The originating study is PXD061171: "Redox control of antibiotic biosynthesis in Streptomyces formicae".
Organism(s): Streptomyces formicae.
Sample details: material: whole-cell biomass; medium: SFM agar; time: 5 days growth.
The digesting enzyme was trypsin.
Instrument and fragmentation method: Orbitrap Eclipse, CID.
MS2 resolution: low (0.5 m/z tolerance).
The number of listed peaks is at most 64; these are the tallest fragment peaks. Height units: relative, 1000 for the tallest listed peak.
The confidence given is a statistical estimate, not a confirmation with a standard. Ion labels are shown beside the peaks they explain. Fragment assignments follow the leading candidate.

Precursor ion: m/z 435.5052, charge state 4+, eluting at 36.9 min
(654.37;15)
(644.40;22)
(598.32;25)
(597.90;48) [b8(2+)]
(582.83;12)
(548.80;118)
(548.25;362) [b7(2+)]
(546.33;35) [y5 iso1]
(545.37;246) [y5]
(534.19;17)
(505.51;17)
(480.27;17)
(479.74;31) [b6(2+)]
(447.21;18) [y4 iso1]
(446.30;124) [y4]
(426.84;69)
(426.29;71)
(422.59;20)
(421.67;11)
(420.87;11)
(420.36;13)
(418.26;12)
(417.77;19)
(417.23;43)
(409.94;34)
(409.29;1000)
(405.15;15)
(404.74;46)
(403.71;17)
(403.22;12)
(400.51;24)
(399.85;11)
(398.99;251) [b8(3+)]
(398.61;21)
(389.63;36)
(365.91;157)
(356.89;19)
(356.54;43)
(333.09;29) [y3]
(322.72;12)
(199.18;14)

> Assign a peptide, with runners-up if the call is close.
* (tmtpro)-NRPGTQHVVITGR | high, 99%

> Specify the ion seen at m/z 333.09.
The signal at m/z 333.09 is annotated y3: the last 3 residues (TGR), charge 1+.

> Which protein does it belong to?
Cob(I)alamin adenosyltransferase (KY5_1770, A0A291Q5H5), residues 155 to 167.

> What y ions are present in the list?
y3, y4 and y5.

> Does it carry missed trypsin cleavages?
No missed cleavages.